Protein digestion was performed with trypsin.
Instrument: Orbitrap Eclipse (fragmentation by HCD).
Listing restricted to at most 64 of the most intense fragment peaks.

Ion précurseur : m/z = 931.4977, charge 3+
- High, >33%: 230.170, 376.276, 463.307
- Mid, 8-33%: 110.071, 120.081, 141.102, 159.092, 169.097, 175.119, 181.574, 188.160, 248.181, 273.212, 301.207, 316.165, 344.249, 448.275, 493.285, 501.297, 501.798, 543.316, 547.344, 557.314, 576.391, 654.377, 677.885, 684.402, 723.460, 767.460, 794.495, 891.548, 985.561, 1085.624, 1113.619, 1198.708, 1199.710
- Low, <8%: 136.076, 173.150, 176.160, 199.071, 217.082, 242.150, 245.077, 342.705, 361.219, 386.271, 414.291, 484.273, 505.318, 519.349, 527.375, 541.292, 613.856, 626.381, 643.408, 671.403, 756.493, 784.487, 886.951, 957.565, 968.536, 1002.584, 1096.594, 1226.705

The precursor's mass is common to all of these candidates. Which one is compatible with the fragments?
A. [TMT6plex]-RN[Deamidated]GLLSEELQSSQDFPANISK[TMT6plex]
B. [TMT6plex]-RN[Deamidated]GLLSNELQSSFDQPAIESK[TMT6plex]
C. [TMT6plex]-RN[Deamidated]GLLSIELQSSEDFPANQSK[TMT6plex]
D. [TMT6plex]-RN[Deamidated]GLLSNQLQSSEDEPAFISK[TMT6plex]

D.

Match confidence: 0.99
Peak annotations:
y1	376.276
y2	463.307
y3	576.391
y4	723.460
y5	794.495
y6	891.548
b1	386.271
b2	501.297
b4	671.403
b5	784.487
b7	985.561
b7 2+	493.285
b8	1113.619
b8 2+	557.314
b9	1226.705
b9 2+	613.856
b10 2+	677.885
b14 2+	886.951
y7-H2O	1002.584
y7-H2O 2+	501.798
b2-NH3	484.273
b2-H2O 2+	242.150
b3-NH3	541.292
b4-NH3	654.377
b5-NH3	767.460
b7-NH3	968.536
b8-NH3	1096.594
a4	643.408
a5	756.493
a7	957.565
a8	1085.624
a9	1198.708
int. PA-CO	141.102
int. PA	169.097
int. SE-H2O	199.071
int. SE	217.082
int. ED	245.077
int. PAF	316.165
immonium F	120.081
cleaved tag	230.170
a9 13C	1199.710